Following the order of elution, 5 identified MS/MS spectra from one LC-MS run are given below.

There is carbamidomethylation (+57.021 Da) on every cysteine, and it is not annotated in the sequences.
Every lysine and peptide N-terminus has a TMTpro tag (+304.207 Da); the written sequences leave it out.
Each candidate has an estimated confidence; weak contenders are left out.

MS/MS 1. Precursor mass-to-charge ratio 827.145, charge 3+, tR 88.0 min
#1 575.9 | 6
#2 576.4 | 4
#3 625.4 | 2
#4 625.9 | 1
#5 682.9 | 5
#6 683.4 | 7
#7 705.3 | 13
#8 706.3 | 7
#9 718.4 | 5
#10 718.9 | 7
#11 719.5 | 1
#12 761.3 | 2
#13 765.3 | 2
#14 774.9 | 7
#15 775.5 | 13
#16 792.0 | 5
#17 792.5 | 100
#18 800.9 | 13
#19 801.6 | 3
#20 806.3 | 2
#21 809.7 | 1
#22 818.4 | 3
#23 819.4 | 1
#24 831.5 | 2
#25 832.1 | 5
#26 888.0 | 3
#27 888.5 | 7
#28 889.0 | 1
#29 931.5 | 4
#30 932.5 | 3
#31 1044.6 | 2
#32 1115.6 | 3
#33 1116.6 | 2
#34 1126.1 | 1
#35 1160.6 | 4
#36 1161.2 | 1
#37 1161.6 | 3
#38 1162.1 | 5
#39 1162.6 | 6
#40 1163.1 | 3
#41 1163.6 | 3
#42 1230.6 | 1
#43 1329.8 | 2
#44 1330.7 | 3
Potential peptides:
- KQLGDVDAILIPGGFGDR [0.90]
Monoisotopic mass: 2478.4092 Da; Matched intensity: 22%; From protein: CTP synthase (pyrG, A0A291Q5H8); Neutral mass: 2478.413 Da
Peak annotations:
#1 575.9 | 6 "b5^2+"
#2 576.4 | 4 "none"
#3 625.4 | 2 "b6^2+"
#4 625.9 | 1 "none"
#5 682.9 | 5 "b7^2+"
#6 683.4 | 7 "none"
#7 705.3 | 13 "y7"
#8 706.3 | 7 "y7 isotope"
#9 718.4 | 5 "none"
#10 718.9 | 7 "none"
#11 719.5 | 1 "none"
#12 761.3 | 2 "none"
#13 765.3 | 2 "none"
#14 774.9 | 7 "b9^2+"
#15 775.5 | 13 "none"
#16 792.0 | 5 "none"
#17 792.5 | 100 "none"
#18 800.9 | 13 "none"
#19 801.6 | 3 "none"
#20 806.3 | 2 "none"
#21 809.7 | 1 "none"
#22 818.4 | 3 "y8"
#23 819.4 | 1 "y8 isotope"
#24 831.5 | 2 "b10^2+"
#25 832.1 | 5 "none"
#26 888.0 | 3 "b11^2+"
#27 888.5 | 7 "none"
#28 889.0 | 1 "none"
#29 931.5 | 4 "y9"
#30 932.5 | 3 "none"
#31 1044.6 | 2 "y10"
#32 1115.6 | 3 "y11"
#33 1116.6 | 2 "y11 isotope"
#34 1126.1 | 1 "none"
#35 1160.6 | 4 "none"
#36 1161.2 | 1 "none"
#37 1161.6 | 3 "none"
#38 1162.1 | 5 "none"
#39 1162.6 | 6 "none"
#40 1163.1 | 3 "none"
#41 1163.6 | 3 "none"
#42 1230.6 | 1 "none"
#43 1329.8 | 2 "y13"
#44 1330.7 | 3 "none"

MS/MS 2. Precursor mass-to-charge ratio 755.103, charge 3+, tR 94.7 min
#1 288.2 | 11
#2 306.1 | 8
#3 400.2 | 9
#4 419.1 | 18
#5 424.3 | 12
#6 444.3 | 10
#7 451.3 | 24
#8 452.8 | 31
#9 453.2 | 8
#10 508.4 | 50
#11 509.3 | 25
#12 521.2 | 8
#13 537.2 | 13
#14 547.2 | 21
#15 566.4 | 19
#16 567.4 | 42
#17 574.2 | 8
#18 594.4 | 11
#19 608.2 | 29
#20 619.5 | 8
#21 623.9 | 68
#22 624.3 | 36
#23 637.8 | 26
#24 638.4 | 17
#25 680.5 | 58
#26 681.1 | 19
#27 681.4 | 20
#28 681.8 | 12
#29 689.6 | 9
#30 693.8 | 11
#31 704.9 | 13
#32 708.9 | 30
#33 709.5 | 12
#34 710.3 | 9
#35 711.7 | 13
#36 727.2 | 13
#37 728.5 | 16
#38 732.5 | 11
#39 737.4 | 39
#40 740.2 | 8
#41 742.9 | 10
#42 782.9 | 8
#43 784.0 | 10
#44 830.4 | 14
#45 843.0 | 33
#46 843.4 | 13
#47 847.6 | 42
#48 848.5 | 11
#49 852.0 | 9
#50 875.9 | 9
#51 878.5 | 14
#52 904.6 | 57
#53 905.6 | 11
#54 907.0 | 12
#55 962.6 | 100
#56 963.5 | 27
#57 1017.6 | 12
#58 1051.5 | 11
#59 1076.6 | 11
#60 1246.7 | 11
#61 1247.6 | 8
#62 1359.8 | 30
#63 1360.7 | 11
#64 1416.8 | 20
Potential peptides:
- IEPGEVFGILGPNGAGK [0.99]
Monoisotopic mass: 2262.2869 Da; Matched intensity: 50%; From protein: ABC-type xenobiotic transporter (KY5_1291, A0A291Q3M3); Neutral mass: 2262.287 Da
Peak annotations:
#1 288.2 | 11 "none"
#2 306.1 | 8 "none"
#3 400.2 | 9 "none"
#4 419.1 | 18 "none"
#5 424.3 | 12 "y6^2+"
#6 444.3 | 10 "none"
#7 451.3 | 24 "y1"
#8 452.8 | 31 "y7^2+"
#9 453.2 | 8 "none"
#10 508.4 | 50 "y2"
#11 509.3 | 25 "none"
#12 521.2 | 8 "none"
#13 537.2 | 13 "none"
#14 547.2 | 21 "b2"
#15 566.4 | 19 "none"
#16 567.4 | 42 "b8^2+"
#17 574.2 | 8 "none"
#18 594.4 | 11 "y10^2+"
#19 608.2 | 29 "none"
#20 619.5 | 8 "y4-17"
#21 623.9 | 68 "b9^2+"
#22 624.3 | 36 "none"
#23 637.8 | 26 "none"
#24 638.4 | 17 "none"
#25 680.5 | 58 "b10^2+"
#26 681.1 | 19 "none"
#27 681.4 | 20 "none"
#28 681.8 | 12 "none"
#29 689.6 | 9 "none"
#30 693.8 | 11 "none"
#31 704.9 | 13 "none"
#32 708.9 | 30 "b11^2+"
#33 709.5 | 12 "none"
#34 710.3 | 9 "none"
#35 711.7 | 13 "none"
#36 727.2 | 13 "none"
#37 728.5 | 16 "none"
#38 732.5 | 11 "y5-18"
#39 737.4 | 39 "none"
#40 740.2 | 8 "none"
#41 742.9 | 10 "none"
#42 782.9 | 8 "none"
#43 784.0 | 10 "none"
#44 830.4 | 14 "none"
#45 843.0 | 33 "b14^2+"
#46 843.4 | 13 "none"
#47 847.6 | 42 "y6"
#48 848.5 | 11 "y6 isotope"
#49 852.0 | 9 "none"
#50 875.9 | 9 "none"
#51 878.5 | 14 "b15^2+"
#52 904.6 | 57 "y7"
#53 905.6 | 11 "y7 isotope"
#54 907.0 | 12 "b16^2+"
#55 962.6 | 100 "none"
#56 963.5 | 27 "none"
#57 1017.6 | 12 "y8"
#58 1051.5 | 11 "none"
#59 1076.6 | 11 "b7"
#60 1246.7 | 11 "b9"
#61 1247.6 | 8 "b9 isotope"
#62 1359.8 | 30 "b10"
#63 1360.7 | 11 "b10 isotope"
#64 1416.8 | 20 "b11"

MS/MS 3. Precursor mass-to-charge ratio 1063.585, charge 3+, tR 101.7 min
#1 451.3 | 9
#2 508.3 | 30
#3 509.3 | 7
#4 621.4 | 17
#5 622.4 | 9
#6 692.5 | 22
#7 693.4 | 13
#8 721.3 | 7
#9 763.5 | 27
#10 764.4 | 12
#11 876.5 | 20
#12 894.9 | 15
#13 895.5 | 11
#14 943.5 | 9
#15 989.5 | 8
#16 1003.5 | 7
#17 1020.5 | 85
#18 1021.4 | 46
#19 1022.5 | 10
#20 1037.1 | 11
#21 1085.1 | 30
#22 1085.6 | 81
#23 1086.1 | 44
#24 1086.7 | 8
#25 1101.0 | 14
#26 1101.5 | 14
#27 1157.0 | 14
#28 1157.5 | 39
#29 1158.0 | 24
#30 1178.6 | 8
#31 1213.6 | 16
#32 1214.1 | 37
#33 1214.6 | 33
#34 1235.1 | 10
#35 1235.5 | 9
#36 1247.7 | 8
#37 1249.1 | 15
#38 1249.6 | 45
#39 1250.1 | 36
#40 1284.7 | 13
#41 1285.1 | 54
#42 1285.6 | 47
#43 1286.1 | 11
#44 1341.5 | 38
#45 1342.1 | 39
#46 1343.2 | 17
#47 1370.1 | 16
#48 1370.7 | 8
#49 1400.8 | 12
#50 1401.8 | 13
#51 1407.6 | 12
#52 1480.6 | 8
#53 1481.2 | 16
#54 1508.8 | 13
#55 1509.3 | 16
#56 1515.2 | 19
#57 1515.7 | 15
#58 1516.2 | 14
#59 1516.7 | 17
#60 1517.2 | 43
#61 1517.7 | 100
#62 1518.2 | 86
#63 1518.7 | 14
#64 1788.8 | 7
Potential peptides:
- AESELADARPGCNLPWQLLAAIGK [0.99]
Monoisotopic mass: 3187.7309 Da; Matched intensity: 48%; From protein: Secreted protein (KY5_1957c, A0A291Q657); Neutral mass: 3187.733 Da
Peak annotations:
#1 451.3 | 9 "y1"
#2 508.3 | 30 "y2"
#3 509.3 | 7 "y2 isotope"
#4 621.4 | 17 "y3"
#5 622.4 | 9 "y3 isotope"
#6 692.5 | 22 "y4"
#7 693.4 | 13 "none"
#8 721.3 | 7 "b4"
#9 763.5 | 27 "y5"
#10 764.4 | 12 "y5 isotope"
#11 876.5 | 20 "y6"
#12 894.9 | 15 "b14^2+ or y13^2+"
#13 895.5 | 11 "none"
#14 943.5 | 9 "b15^2+"
#15 989.5 | 8 "y7"
#16 1003.5 | 7 "b7-17"
#17 1020.5 | 85 "b7"
#18 1021.4 | 46 "b7 isotope"
#19 1022.5 | 10 "none"
#20 1037.1 | 11 "none"
#21 1085.1 | 30 "none"
#22 1085.6 | 81 "y17^2+"
#23 1086.1 | 44 "none"
#24 1086.7 | 8 "none"
#25 1101.0 | 14 "b17^2+"
#26 1101.5 | 14 "none"
#27 1157.0 | 14 "none"
#28 1157.5 | 39 "b18^2+"
#29 1158.0 | 24 "none"
#30 1178.6 | 8 "y19^2+"
#31 1213.6 | 16 "none"
#32 1214.1 | 37 "b19^2+"
#33 1214.6 | 33 "none"
#34 1235.1 | 10 "y20^2+"
#35 1235.5 | 9 "none"
#36 1247.7 | 8 "b9"
#37 1249.1 | 15 "none"
#38 1249.6 | 45 "b20^2+"
#39 1250.1 | 36 "none"
#40 1284.7 | 13 "none"
#41 1285.1 | 54 "b21^2+"
#42 1285.6 | 47 "none"
#43 1286.1 | 11 "none"
#44 1341.5 | 38 "b22^2+"
#45 1342.1 | 39 "none"
#46 1343.2 | 17 "none"
#47 1370.1 | 16 "b23^2+"
#48 1370.7 | 8 "none"
#49 1400.8 | 12 "y10"
#50 1401.8 | 13 "b11"
#51 1407.6 | 12 "y23^2+"
#52 1480.6 | 8 "none"
#53 1481.2 | 16 "none"
#54 1508.8 | 13 "none"
#55 1509.3 | 16 "none"
#56 1515.2 | 19 "none"
#57 1515.7 | 15 "none"
#58 1516.2 | 14 "none"
#59 1516.7 | 17 "none"
#60 1517.2 | 43 "none"
#61 1517.7 | 100 "none"
#62 1518.2 | 86 "none"
#63 1518.7 | 14 "none"
#64 1788.8 | 7 "b14"

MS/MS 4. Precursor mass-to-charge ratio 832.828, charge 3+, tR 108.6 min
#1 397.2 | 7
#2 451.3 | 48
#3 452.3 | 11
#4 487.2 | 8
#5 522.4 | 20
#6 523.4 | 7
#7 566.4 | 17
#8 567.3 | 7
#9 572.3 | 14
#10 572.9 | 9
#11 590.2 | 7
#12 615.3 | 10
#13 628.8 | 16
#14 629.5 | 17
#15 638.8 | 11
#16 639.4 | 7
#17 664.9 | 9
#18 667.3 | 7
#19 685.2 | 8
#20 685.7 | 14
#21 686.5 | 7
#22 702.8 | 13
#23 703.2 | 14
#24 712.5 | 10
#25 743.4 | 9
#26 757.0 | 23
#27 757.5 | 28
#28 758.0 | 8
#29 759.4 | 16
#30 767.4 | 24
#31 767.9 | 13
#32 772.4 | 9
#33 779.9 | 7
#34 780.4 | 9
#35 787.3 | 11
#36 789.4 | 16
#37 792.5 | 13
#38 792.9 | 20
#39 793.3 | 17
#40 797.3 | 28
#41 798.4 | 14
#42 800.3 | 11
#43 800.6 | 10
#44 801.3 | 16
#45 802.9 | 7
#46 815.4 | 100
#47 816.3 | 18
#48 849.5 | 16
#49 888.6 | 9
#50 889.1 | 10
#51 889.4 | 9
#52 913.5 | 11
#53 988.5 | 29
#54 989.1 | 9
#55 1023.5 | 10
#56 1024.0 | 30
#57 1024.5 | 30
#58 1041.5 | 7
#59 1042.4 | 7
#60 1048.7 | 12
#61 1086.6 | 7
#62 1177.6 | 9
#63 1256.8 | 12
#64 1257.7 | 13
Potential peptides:
- ITIAAQALGIAQGALDYAK [0.99]
Monoisotopic mass: 2495.4609 Da; Matched intensity: 28%; Neutral mass: 2495.462 Da
Peak annotations:
#1 397.2 | 7 "none"
#2 451.3 | 48 "y1"
#3 452.3 | 11 "y1 isotope"
#4 487.2 | 8 "none"
#5 522.4 | 20 "y2"
#6 523.4 | 7 "y2 isotope"
#7 566.4 | 17 "none"
#8 567.3 | 7 "none"
#9 572.3 | 14 "b9^2+"
#10 572.9 | 9 "none"
#11 590.2 | 7 "none"
#12 615.3 | 10 "none"
#13 628.8 | 16 "b10^2+"
#14 629.5 | 17 "none"
#15 638.8 | 11 "none"
#16 639.4 | 7 "none"
#17 664.9 | 9 "none"
#18 667.3 | 7 "none"
#19 685.2 | 8 "y3"
#20 685.7 | 14 "none"
#21 686.5 | 7 "none"
#22 702.8 | 13 "none"
#23 703.2 | 14 "none"
#24 712.5 | 10 "none"
#25 743.4 | 9 "none"
#26 757.0 | 23 "b13^2+"
#27 757.5 | 28 "none"
#28 758.0 | 8 "none"
#29 759.4 | 16 "none"
#30 767.4 | 24 "none"
#31 767.9 | 13 "none"
#32 772.4 | 9 "none"
#33 779.9 | 7 "none"
#34 780.4 | 9 "none"
#35 787.3 | 11 "none"
#36 789.4 | 16 "none"
#37 792.5 | 13 "b14^2+"
#38 792.9 | 20 "none"
#39 793.3 | 17 "none"
#40 797.3 | 28 "none"
#41 798.4 | 14 "none"
#42 800.3 | 11 "none"
#43 800.6 | 10 "y4"
#44 801.3 | 16 "none"
#45 802.9 | 7 "none"
#46 815.4 | 100 "none"
#47 816.3 | 18 "none"
#48 849.5 | 16 "none"
#49 888.6 | 9 "none"
#50 889.1 | 10 "none"
#51 889.4 | 9 "none"
#52 913.5 | 11 "y5"
#53 988.5 | 29 "none"
#54 989.1 | 9 "none"
#55 1023.5 | 10 "none"
#56 1024.0 | 30 "b18^2+"
#57 1024.5 | 30 "y7-17"
#58 1041.5 | 7 "y7"
#59 1042.4 | 7 "none"
#60 1048.7 | 12 "none"
#61 1086.6 | 7 "b8"
#62 1177.6 | 9 "none"
#63 1256.8 | 12 "b10"
#64 1257.7 | 13 "none"

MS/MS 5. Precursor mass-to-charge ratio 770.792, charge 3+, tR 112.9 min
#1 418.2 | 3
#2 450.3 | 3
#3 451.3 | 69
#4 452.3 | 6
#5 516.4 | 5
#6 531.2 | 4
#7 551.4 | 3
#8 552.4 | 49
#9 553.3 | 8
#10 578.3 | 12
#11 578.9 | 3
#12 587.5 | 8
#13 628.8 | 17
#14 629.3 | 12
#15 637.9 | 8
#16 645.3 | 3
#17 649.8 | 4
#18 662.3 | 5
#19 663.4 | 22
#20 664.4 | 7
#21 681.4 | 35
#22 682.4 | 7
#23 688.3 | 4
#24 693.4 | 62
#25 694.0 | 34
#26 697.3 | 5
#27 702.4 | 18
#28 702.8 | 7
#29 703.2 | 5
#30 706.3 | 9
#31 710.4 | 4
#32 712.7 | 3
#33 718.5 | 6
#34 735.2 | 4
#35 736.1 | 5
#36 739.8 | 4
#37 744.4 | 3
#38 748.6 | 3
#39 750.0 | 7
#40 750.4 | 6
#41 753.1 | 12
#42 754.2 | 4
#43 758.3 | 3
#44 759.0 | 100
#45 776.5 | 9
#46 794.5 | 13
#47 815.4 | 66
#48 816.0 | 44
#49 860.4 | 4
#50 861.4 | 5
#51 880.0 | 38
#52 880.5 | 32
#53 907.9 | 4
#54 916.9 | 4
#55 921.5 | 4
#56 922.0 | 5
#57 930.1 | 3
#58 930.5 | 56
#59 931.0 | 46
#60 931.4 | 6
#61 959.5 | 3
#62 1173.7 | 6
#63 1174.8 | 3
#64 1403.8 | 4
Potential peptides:
- LTPITETLTELLETK [0.99]
Monoisotopic mass: 2309.3591 Da; Matched intensity: 65%; From protein: Putative ATP-dependent helicase (KY5_0529, A0A291Q215); Neutral mass: 2309.354 Da
Peak annotations:
#1 418.2 | 3 "b1"
#2 450.3 | 3 "none"
#3 451.3 | 69 "y1"
#4 452.3 | 6 "y1 isotope"
#5 516.4 | 5 "none"
#6 531.2 | 4 "none"
#7 551.4 | 3 "none"
#8 552.4 | 49 "y2"
#9 553.3 | 8 "y2 isotope"
#10 578.3 | 12 "b8-18^2+"
#11 578.9 | 3 "none"
#12 587.5 | 8 "b8^2+"
#13 628.8 | 17 "b9-18^2+"
#14 629.3 | 12 "none"
#15 637.9 | 8 "b9^2+"
#16 645.3 | 3 "none"
#17 649.8 | 4 "none"
#18 662.3 | 5 "none"
#19 663.4 | 22 "y3-18"
#20 664.4 | 7 "none"
#21 681.4 | 35 "y3"
#22 682.4 | 7 "y3 isotope"
#23 688.3 | 4 "none"
#24 693.4 | 62 "b10-18^2+"
#25 694.0 | 34 "none"
#26 697.3 | 5 "none"
#27 702.4 | 18 "b10^2+"
#28 702.8 | 7 "none"
#29 703.2 | 5 "none"
#30 706.3 | 9 "none"
#31 710.4 | 4 "none"
#32 712.7 | 3 "none"
#33 718.5 | 6 "none"
#34 735.2 | 4 "none"
#35 736.1 | 5 "none"
#36 739.8 | 4 "none"
#37 744.4 | 3 "none"
#38 748.6 | 3 "none"
#39 750.0 | 7 "none"
#40 750.4 | 6 "none"
#41 753.1 | 12 "none"
#42 754.2 | 4 "none"
#43 758.3 | 3 "none"
#44 759.0 | 100 "b11^2+"
#45 776.5 | 9 "y4-18"
#46 794.5 | 13 "y4"
#47 815.4 | 66 "b12^2+"
#48 816.0 | 44 "none"
#49 860.4 | 4 "none"
#50 861.4 | 5 "none"
#51 880.0 | 38 "b13^2+"
#52 880.5 | 32 "none"
#53 907.9 | 4 "none"
#54 916.9 | 4 "none"
#55 921.5 | 4 "none"
#56 922.0 | 5 "none"
#57 930.1 | 3 "none"
#58 930.5 | 56 "b14^2+"
#59 931.0 | 46 "none"
#60 931.4 | 6 "none"
#61 959.5 | 3 "b6"
#62 1173.7 | 6 "b8"
#63 1174.8 | 3 "b8 isotope"
#64 1403.8 | 4 "b10"

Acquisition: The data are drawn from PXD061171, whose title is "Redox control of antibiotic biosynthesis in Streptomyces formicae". Sample species: Streptomyces formicae. The sample: material: whole-cell biomass; medium: SFM agar; time: 5 days growth. The protein sample was treated with trypsin for digestion. Fragmentation was carried out by CID, with Orbitrap Eclipse as the instrument. MS2 resolution: low (0.5 m/z tolerance).